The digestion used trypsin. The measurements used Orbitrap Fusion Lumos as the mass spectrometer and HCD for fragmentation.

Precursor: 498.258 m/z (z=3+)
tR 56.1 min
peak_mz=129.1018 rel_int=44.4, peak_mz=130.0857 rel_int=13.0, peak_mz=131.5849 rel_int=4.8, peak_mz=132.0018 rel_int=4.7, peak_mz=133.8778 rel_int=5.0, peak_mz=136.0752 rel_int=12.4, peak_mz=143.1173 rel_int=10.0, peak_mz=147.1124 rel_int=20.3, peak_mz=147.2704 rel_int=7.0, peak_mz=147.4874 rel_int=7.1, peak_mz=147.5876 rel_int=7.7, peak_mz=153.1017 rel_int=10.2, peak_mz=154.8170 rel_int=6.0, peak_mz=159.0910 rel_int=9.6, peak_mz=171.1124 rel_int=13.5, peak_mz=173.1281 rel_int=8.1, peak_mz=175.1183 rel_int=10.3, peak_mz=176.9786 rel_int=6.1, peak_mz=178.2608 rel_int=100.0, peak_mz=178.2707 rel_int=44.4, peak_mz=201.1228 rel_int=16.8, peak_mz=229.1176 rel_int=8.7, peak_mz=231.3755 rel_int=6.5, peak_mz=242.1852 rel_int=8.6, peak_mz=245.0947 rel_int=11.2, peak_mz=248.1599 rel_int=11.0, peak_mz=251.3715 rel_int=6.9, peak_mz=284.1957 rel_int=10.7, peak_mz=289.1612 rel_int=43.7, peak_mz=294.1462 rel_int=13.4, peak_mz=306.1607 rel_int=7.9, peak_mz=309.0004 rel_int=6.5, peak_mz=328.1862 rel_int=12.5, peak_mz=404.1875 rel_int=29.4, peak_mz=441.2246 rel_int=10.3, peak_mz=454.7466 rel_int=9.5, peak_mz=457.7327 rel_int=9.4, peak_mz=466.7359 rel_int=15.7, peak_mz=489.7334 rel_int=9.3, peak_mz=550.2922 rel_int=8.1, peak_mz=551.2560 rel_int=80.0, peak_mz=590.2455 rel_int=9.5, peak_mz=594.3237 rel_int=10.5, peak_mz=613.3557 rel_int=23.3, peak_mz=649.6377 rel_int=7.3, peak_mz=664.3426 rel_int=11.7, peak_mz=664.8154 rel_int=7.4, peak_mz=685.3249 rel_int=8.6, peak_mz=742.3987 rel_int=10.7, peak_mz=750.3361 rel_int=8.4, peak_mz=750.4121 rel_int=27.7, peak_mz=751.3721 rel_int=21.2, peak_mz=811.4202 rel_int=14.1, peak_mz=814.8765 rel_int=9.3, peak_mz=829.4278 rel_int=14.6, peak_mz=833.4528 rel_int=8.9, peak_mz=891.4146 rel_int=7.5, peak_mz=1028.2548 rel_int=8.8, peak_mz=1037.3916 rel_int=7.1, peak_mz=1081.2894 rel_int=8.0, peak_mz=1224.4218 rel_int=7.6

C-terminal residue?
That is arginine (R).

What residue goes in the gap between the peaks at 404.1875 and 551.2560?
A difference of 147.0685 is observed; it matches phenylalanine (F), residue mass 147.0684.

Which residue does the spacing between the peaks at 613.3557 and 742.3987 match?
Between the peaks lies a gap of 129.0430, matching glutamate (E), for which the residue mass is 129.0426.

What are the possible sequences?
KLEEIESLFDNR (0.99)

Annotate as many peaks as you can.
175.1183 is y1, 242.1852 is b2, 289.1612 is y2, 404.1875 is y3, 551.2560 is y4, 613.3557 is b5, 664.3426 is y5, 742.3987 is b6, 751.3721 is y6, 811.4202 is b7-H2O, 829.4278 is b7

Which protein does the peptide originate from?
Proton myo-inositol cotransporter (SLC2A13, A0A096MUX3, Papio anubis), residues 600 to 611.

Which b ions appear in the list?
b2, b5, b6 and b7.